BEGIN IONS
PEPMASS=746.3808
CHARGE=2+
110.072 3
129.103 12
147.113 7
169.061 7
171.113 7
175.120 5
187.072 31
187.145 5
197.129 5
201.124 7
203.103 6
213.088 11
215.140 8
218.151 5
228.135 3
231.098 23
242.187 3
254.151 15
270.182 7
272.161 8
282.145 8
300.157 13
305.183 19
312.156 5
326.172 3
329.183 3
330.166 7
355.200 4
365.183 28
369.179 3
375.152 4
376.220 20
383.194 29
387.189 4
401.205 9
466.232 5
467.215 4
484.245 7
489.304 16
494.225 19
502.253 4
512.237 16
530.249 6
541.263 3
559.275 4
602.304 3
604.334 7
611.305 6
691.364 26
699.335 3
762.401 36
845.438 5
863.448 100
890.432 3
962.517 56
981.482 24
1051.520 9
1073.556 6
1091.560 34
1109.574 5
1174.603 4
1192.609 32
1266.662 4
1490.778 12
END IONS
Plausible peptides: {"EGLTEVTASDIASAK": "secure"}
Elemental formula: C62H106N16O26; Share of listed intensity explained: 77%; Bonds covered: 13 of 14; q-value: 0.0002
Peak assignments: 129.10 (y1-H2O); 147.11 (y1); 169.06 (b2-H2O); 171.11 (int GL); 187.07 (b2); 187.15 (int LT-CO); 197.13 (int LT-H2O); 201.12 (y2-NH3); 203.10 (int TE-CO); 213.09 (int TE-H2O); 215.14 (int LT); 218.15 (y2); 231.10 (int TE); 272.16 (a3); 282.15 (b3-H2O); 300.16 (b3); 305.18 (y3); 312.16 (int TEV-H2O); 330.17 (int TEV); 375.15 (int TASD); 376.22 (y4); 383.19 (b4-H2O); 387.19 (int ASDI); 401.21 (b4); 489.30 (y5); 502.25 (a5); 512.24 (b5-H2O); 530.25 (b5); 604.33 (y6); 611.31 (b6-H2O); 691.36 (y7); 762.40 (y8); 845.44 (y9-H2O); 863.45 (y9); 962.52 (y10); 1073.56 (y11-H2O); 1091.56 (y11); 1174.60 (y12-H2O); 1192.61 (y12)

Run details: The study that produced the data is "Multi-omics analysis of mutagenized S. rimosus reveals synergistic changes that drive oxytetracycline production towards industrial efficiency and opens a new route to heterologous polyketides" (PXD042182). Sample: Streptomyces rimosus subsp. rimosus. Recorded for this sample: material: cells. Digest: trypsin. The instrument used was Q Exactive HF. The peak lists were processed by MaxQuant, which moves fragments of known charge to their 1+ m/z.